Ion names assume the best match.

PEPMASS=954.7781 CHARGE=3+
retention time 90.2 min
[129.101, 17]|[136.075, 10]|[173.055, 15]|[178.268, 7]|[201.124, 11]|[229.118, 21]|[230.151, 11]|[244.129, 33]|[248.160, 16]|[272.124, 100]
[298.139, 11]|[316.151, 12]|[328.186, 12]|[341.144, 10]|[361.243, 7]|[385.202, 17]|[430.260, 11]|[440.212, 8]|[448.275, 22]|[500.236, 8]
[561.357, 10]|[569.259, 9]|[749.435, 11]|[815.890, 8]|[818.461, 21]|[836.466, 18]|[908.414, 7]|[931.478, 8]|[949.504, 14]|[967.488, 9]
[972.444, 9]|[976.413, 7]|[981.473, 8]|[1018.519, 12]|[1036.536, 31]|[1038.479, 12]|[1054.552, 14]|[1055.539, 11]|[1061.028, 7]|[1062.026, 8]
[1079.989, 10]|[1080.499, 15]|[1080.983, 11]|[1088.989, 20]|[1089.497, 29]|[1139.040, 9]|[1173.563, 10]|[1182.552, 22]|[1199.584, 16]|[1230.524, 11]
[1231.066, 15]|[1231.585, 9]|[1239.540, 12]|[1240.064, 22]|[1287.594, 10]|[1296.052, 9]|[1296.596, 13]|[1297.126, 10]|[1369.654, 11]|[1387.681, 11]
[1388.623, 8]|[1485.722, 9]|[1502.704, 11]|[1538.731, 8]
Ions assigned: -
Ranking: no reliable match
Observed mass: 2861.312 Da

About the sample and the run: Sample details: organism: Saccharomyces cerevisiae. Protease for the digest: trypsin. Fragmentation mode: HCD.